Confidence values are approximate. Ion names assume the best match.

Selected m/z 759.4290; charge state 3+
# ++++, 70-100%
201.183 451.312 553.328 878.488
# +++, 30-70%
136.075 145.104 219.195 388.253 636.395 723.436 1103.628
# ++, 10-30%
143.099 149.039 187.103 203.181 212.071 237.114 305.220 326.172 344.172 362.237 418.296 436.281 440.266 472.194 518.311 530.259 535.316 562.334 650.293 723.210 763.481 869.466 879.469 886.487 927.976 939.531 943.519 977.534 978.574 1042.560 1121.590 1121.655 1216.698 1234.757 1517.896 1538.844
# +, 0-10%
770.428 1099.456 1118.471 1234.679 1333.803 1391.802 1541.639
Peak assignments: 878.488 (b5) | 553.328 (b2) | 451.312 (y1) | 136.075 (immonium Y) | 636.395 (y3) | 723.436 (y4) | 326.172 (internal PLD) | 943.519 (y6) | 886.487 (y5) | 535.316 (b2-H2O) | 763.481 (b4) | 869.466 (y5-NH3) | 1216.698 (b9-H2O) | 1234.679 (b9)
Proposed peptide: (itraq8)-TFPLDVGSIVGYSGQK(itraq8) (prob. 99%)
Modified residues: an iTRAQ 8-plex tag on the N-terminus and an iTRAQ 8-plex tag on K16; Theoretical neutral mass: 2275.2674 Da; Mass error: -1.0 ppm; Explained intensity: 41%; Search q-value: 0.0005; Protein: Prolyl endopeptidase (PREP, P48147); Protein's organism: Homo sapiens; Stretches of unproven order: T1-F2, P3-L4, V6-I9, G14-Q15

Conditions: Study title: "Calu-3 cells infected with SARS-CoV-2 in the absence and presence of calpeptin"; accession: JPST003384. Biological source: Homo sapiens. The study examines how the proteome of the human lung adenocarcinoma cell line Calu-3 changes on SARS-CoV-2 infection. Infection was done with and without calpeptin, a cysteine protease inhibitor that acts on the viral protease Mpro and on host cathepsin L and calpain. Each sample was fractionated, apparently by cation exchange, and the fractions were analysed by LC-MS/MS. For digestion, trypsin was used. Acquired on TripleTOF 5600.